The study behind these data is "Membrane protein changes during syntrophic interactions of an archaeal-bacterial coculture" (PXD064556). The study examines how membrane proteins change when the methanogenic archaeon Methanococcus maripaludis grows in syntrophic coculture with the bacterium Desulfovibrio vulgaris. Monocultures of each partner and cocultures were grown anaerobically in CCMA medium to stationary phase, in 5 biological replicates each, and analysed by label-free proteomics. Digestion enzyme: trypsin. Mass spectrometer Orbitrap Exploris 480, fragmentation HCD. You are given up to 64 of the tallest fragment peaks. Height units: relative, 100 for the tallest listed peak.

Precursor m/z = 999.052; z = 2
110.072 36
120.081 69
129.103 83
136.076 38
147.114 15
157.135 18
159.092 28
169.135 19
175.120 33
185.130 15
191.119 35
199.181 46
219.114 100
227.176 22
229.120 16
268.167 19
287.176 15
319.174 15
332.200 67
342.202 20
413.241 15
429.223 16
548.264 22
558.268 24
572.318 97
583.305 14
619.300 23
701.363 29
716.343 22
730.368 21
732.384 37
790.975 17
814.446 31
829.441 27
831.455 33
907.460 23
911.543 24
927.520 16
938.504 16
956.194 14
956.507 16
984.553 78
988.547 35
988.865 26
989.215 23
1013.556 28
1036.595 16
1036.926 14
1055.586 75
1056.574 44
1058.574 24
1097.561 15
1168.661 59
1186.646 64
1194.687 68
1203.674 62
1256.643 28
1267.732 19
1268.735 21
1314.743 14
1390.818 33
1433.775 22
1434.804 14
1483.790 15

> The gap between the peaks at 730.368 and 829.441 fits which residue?
With a residue mass of 99.068, valine (V) matches the gap of 99.073.

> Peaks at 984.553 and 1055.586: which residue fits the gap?
They sit 71.033 apart, and that matches alanine (A) (residue mass 71.037).

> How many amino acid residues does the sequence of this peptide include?
20 residues.

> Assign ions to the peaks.
175.120,y1
199.181,a2
227.176,b2
319.174,y3
342.202,int EVI
413.241,b4
572.318,y6
583.305,b6-H2O
701.363,y7
730.368,b7
814.446,y8
829.441,b8
927.520,y9
984.553,y10
1013.556,b10
1055.586,y11
1168.661,y12
1267.732,y13
1268.735,y13 iso1

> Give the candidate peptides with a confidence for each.
  LIADTSEVIAGLLEPGVSGR	99%

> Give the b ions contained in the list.
b2, b4, b7, b8 and b10.

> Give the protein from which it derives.
Transcription regulator TrmB N-terminal domain-containing protein (DVU_2567, Q728N6, Nitratidesulfovibrio vulgaris), residues 182 to 201.

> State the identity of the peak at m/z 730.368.
Peak at m/z 730.368, assigned b7: the first 7 residues (LIADTSE), charge 1+.